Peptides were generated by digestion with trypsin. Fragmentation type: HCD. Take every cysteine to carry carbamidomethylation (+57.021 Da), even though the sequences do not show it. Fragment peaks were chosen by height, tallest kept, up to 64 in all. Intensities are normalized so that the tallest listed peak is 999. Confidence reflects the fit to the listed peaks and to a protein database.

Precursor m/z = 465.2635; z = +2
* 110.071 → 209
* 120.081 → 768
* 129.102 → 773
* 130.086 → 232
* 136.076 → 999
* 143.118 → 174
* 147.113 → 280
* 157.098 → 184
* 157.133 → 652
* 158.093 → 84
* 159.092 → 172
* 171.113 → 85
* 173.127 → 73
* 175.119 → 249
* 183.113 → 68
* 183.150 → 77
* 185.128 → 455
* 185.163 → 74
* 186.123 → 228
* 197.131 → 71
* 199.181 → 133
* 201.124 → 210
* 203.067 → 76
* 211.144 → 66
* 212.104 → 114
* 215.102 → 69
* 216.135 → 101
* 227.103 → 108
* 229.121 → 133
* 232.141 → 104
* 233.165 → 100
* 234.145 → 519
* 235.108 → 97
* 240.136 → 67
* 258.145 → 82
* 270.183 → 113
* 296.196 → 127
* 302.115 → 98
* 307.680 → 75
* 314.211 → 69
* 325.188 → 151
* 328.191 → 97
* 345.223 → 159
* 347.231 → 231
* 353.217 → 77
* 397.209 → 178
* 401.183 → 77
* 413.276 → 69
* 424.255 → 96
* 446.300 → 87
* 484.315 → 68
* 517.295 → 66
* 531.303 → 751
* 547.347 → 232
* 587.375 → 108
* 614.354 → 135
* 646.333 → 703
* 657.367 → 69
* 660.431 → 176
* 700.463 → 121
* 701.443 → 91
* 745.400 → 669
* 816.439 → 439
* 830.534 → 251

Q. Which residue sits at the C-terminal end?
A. That is arginine (R).

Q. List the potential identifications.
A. LAVDWIGR (confidence 99%)

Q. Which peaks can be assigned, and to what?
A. y1 175.119, y2 232.141, y3 345.223, y4 531.303, y5 646.333, y6 745.400, y7 816.439, b2 185.128, y1-NH3 158.093, a2 157.133, internal-VDW 401.183, imm(W) 159.092

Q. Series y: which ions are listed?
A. y1, y2, y3, y4, y5, y6 and y7.

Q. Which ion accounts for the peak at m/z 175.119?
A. At m/z 175.119: y1, corresponding to the last residue (R), charge 1+.